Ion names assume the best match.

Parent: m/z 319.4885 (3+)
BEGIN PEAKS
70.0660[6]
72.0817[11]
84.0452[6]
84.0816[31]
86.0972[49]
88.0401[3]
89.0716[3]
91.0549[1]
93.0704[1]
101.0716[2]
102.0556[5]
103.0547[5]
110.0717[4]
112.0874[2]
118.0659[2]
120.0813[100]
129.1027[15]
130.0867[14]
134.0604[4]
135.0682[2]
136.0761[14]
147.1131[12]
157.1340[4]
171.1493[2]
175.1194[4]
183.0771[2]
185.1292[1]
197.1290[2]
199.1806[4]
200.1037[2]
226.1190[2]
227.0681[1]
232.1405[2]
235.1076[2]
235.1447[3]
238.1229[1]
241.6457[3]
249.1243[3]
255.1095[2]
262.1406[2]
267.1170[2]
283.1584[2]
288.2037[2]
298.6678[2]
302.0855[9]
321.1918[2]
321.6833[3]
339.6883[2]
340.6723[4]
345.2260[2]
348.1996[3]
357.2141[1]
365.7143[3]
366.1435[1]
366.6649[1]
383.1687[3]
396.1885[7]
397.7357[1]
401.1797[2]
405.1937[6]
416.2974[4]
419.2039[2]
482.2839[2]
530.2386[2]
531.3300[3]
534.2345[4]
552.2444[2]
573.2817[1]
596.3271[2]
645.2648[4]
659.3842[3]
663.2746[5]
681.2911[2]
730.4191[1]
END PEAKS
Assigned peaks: y1+ +K at 147.11; y2+ +D at 262.14; y4++ +RF at 283.16; y5++ +D at 340.67; y6++ +E at 405.19; y1-H2O+ at 129.10; y1-NH3+ at 130.09; y6-H2O++ at 396.19; b4-H2O+ at 530.24; a2+ at 249.12; internal-EDR-H2O at 383.17; internal-EDR at 401.18; internal-DRF at 419.20; internal-DRFD at 534.23; E-H2O immonium at 84.05; K-NH3 immonium at 84.08; D immonium at 88.04; E immonium at 102.06; R-NH3 immonium at 112.09; F immonium at 120.08
Proposed sequence: FEDRFDK
Confidence: secure, 99%
Mods: none
Monoisotopic mass: 955.4399 Da
Explained intensity: 52%
Bonds covered: 5 of 6
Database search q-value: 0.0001
Species: Mus musculus
Observed mass: 955.444 Da
Residues the ladder does not order: R4-F5
Looks chimeric with: LLAQDIRK (3+), giving y3+ at 416.30; y4+ at 531.33; y5+ at 659.38; y6+ at 730.42

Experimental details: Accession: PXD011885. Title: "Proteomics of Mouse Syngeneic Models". The sample originates from Mus musculus. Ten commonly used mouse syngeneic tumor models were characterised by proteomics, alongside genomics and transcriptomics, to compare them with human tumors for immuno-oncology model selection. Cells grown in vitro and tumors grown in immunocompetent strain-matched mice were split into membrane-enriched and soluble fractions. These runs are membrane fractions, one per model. The sample: strain: RENCA; tumor type: renal cancer; extract: membrane-enriched fraction. Peptides were produced with trypsin as the protease. Fragment spectra were generated by HCD and measured on Q Exactive.